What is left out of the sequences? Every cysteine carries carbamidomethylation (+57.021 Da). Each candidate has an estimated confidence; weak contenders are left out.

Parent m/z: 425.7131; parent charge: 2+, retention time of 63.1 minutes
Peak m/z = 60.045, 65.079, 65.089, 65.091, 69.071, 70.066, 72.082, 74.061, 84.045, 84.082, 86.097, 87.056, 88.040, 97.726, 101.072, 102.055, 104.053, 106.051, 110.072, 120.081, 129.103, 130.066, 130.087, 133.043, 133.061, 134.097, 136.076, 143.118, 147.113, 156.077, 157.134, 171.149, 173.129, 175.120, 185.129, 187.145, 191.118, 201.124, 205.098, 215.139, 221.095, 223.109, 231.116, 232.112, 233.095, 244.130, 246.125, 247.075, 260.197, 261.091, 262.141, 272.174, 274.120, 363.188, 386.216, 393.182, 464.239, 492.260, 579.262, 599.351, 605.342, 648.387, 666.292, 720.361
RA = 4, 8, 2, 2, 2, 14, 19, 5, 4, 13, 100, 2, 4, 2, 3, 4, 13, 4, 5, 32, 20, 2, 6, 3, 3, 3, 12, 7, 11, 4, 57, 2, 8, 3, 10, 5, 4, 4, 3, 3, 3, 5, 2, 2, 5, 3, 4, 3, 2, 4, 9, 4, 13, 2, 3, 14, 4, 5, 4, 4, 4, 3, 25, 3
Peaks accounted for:
mz,ion
147.11,y1
262.14,y2
393.18,y3
579.26,y4
666.29,y5
185.13,b2
129.10,y1-H2O
130.09,y1-NH3
244.13,y2-H2O
157.13,a2
173.13,IS-CO internal
201.12,IS internal
246.13,SW-CO internal
247.08,MD internal
274.12,SW internal
60.05,S immonium
84.08,K-NH3 immonium
86.10,L/I immonium
88.04,D immonium
104.05,M immonium
Call: AISWMDK - confident
Modified residues: none | Calculated monoisotopic mass: 849.4055 Da | Mass error: +7.2 ppm | Share of listed intensity explained: 60% | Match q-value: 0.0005 | Organism: Nematostella vectensis | Measured neutral mass: 849.412 Da | Order taken from the database: A1-I2

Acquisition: Species sampled: Nematostella vectensis. Recorded for this sample: material: whole polyps (3 females pooled); strain: North Carolina population; treatment: control (20 °C, normal conditions). Peptides were produced with trypsin as the protease. Precursors were fragmented using HCD; instrument: Q Exactive.